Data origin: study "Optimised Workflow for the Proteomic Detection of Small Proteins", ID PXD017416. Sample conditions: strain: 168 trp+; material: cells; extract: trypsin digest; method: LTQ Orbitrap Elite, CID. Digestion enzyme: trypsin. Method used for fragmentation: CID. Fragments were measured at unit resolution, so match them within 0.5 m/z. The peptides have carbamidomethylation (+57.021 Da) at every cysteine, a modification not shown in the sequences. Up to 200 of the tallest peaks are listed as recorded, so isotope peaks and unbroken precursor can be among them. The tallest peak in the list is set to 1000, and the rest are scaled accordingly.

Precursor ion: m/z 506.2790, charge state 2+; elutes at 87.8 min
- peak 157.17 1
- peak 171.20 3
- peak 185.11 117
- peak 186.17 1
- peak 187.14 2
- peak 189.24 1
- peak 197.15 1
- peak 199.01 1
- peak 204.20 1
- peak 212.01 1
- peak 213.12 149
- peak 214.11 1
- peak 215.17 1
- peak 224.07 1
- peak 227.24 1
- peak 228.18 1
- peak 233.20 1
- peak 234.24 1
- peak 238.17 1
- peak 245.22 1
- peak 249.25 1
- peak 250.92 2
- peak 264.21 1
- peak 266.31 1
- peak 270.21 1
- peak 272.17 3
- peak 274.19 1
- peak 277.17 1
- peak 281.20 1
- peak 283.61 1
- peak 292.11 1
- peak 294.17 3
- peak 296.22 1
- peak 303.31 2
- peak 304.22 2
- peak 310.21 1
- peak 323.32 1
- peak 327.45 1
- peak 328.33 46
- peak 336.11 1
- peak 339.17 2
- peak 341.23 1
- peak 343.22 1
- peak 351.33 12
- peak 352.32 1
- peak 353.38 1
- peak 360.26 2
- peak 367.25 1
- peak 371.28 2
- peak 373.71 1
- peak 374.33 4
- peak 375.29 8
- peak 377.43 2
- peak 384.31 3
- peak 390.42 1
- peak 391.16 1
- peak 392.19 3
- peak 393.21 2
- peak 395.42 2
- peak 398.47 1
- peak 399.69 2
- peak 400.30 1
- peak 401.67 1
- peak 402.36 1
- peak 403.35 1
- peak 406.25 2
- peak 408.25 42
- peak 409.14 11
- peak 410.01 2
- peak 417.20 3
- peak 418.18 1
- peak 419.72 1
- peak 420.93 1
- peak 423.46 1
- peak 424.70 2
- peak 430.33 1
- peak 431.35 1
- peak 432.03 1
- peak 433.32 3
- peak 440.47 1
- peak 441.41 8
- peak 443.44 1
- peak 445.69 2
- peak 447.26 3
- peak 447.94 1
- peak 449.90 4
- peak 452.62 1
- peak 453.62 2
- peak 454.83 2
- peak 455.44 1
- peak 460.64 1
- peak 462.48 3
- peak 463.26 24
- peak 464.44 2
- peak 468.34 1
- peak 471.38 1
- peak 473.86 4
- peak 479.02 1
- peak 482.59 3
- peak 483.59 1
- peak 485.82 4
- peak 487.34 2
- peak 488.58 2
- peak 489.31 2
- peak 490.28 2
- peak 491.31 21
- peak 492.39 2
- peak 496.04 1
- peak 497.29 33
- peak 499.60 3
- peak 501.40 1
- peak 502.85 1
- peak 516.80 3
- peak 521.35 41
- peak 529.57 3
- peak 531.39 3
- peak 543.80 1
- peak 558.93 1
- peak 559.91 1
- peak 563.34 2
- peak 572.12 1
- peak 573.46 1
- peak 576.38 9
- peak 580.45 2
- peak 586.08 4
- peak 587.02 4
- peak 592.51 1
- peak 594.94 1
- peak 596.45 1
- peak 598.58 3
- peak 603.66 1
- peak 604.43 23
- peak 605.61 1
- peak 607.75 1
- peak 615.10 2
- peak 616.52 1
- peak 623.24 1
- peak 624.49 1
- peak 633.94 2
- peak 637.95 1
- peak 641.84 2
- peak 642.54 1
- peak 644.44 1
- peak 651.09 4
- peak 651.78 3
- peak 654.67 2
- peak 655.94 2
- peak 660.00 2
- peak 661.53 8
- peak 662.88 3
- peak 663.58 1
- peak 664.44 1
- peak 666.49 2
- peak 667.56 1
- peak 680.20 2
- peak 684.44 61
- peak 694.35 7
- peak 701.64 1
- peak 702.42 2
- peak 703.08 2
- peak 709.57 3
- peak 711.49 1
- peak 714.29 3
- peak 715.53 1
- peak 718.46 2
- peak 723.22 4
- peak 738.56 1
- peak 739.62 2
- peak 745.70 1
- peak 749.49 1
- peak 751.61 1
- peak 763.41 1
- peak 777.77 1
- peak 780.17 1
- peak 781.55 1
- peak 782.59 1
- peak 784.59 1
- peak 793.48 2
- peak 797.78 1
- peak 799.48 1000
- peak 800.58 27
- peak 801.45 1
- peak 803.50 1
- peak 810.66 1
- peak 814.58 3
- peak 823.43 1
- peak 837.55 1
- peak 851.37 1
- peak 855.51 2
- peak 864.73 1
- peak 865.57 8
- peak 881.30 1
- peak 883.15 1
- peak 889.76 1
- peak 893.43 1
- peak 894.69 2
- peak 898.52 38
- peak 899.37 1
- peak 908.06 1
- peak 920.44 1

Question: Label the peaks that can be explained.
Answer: a2 at 185.11 | b2 at 213.12 | b3 at 328.33 | y4 at 408.25 | y4+i at 409.14 | a4 at 463.26 | b4 at 491.31 | b4+i at 492.39 | p-H2O(2+) at 497.29 | y5 at 521.35 | b5 at 604.43 | b5+i at 605.61 | y6 at 684.44 | y7 at 799.48 | y7+i at 800.58 | y8 at 898.52 | y8+i at 899.37

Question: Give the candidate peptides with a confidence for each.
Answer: LVDYLGGFK (confident, 99%)

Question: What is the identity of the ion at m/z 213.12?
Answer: m/z 213.12 = b2; the first 2 residues (LV), charge 1+.